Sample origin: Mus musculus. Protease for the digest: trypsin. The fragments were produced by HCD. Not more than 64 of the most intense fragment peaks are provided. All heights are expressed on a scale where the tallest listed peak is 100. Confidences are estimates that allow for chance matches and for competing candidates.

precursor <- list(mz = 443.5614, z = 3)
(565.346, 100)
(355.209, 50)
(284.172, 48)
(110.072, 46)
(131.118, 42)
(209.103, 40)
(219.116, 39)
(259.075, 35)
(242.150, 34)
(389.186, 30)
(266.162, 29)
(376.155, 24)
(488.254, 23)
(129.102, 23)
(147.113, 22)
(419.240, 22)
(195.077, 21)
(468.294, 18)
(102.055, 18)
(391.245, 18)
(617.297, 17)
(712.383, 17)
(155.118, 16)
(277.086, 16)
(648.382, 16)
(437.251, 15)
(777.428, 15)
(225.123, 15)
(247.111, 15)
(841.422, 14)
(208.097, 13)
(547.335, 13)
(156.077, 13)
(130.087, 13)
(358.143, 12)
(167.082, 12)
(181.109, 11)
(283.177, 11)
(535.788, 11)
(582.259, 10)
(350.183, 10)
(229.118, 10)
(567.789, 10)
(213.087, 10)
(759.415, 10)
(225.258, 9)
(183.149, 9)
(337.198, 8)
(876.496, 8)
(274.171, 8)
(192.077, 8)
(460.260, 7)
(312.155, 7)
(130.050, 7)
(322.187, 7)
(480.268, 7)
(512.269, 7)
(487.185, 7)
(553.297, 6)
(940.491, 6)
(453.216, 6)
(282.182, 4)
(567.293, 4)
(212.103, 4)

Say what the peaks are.
102.055 -> Imm-E; 110.072 -> Imm-H; 129.102 -> y1-H2O+; 130.087 -> y1-NH3+; 147.113 -> y1+; 181.109 -> internal AH-CO; 209.103 -> internal AH; 219.116 -> internal M(+15.99)V-CO; 225.123 -> b2-NH3+; 229.118 -> internal VE; 242.150 -> b2+; 247.111 -> internal M(+15.99)V; 259.075 -> internal EM(+15.99)-H2O; 266.162 -> y2-H2O+; 277.086 -> internal EM(+15.99); 282.182 -> internal PLA; 283.177 -> y5++; 284.172 -> y2+; 322.187 -> internal LAH; 337.198 -> y3-H2O+; 355.209 -> y3+; 358.143 -> internal M(+15.99)VE-H2O; 376.155 -> internal M(+15.99)VE; 389.186 -> b3+; 419.240 -> internal PLAH; 460.260 -> a4+; 468.294 -> y4+; 488.254 -> b4+; 553.297 -> b5-CH4SO+; 565.346 -> y5+; 617.297 -> b5+; 648.382 -> y6-CH4SO+; 712.383 -> y6+; 777.428 -> y7-CH4SO+; 841.422 -> y7+; 876.496 -> y8-CH4SO+; 940.491 -> y8+

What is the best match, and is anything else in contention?
LQM(+15.99)VEM(+15.99)PLAHK, 99%

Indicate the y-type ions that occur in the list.
y1, y2, y3, y4, y5, y6, y7 and y8.

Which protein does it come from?
Serpin H1 (Serpinh1, P19324), residues 252 to 262.

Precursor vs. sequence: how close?
The deviation from the calculated m/z of 443.5616 is -0.3 ppm.